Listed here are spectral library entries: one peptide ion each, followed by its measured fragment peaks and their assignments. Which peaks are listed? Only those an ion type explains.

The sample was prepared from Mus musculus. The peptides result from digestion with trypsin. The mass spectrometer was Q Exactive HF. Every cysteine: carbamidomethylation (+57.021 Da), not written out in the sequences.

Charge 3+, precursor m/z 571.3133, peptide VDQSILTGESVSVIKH
101.072 63 Q immonium
102.055 17 E immonium
110.072 44 H immonium
156.077 100 y1
187.108 45 a2
215.104 42 b2
284.171 20 y2
313.115 26 internal DQS-H2O
331.124 11 internal DQS
343.162 11 b3
397.256 18 y3
412.182 9 b4-H2O
496.324 11 y4
583.358 27 y5
769.446 16 y7
955.515 19 y9
1056.562 31 y10
1169.651 14 y11
Certainty: 99%

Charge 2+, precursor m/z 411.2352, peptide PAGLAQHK
101.071 10 Q immonium
101.108 10 K immonium
110.072 41 H immonium
129.103 96 y1-H2O
130.087 53 y1-NH3
141.103 100 a2
147.113 66 y1
169.097 46 b2
171.113 7 internal GL
226.119 23 b3
266.162 20 y2-H2O
284.171 32 y2
311.208 8 a4
313.186 5 internal LAQ
339.204 6 b4
362.713 5 y7++
394.219 7 y3-H2O
395.206 6 y3-NH3
483.267 15 y4
538.301 5 b6
653.374 45 y6
724.411 44 y7
Certainty: 99%